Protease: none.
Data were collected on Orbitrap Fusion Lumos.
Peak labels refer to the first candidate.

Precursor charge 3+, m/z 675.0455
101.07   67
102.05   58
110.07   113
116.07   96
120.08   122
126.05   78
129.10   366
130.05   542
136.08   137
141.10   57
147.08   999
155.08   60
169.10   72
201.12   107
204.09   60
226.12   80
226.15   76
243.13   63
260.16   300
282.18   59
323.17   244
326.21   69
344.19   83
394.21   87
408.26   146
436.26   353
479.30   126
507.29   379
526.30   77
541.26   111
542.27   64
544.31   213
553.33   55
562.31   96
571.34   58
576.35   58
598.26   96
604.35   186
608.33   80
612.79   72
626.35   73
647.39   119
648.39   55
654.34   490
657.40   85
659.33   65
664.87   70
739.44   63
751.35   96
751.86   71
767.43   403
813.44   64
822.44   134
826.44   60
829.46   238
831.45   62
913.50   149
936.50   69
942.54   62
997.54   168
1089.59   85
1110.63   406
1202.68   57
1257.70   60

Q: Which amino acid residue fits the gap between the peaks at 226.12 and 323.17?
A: The separation is 97.05, consistent with proline (P) at residue mass 97.05.

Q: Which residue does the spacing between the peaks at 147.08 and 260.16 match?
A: Between the peaks lies a gap of 113.08, matching leucine or isoleucine (L/I), for which the residue mass is 113.08.

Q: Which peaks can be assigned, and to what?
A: y1 = 147.08, y1-NH3 = 130.05, int PKEDAL = 654.34, b13 = 1110.63, b6 = 507.29, int PGPAL = 436.26, y2 = 260.16, b4 = 323.17, b10 = 829.46, b7 = 604.35, b12 = 997.54, y8 = 913.50, a6 = 479.30, int PKEDA = 541.26, b5 = 394.21, b3 = 226.12, int PK = 226.15, y12 2+ = 626.35, b2 = 169.10, immonium Q = 101.07, y2-NH3 = 243.13, int PG = 155.08, int PAL = 282.18, immonium E = 102.05, a2 = 141.10

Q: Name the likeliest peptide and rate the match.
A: APGPALPAPGPALPKEDALLQ
Estimated confidence: 0.99

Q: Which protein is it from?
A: Chemosensory protein 7 (CSP7, A0A7T3UZC3), residues 182 to 202; number of other genes with the same peptide: 1.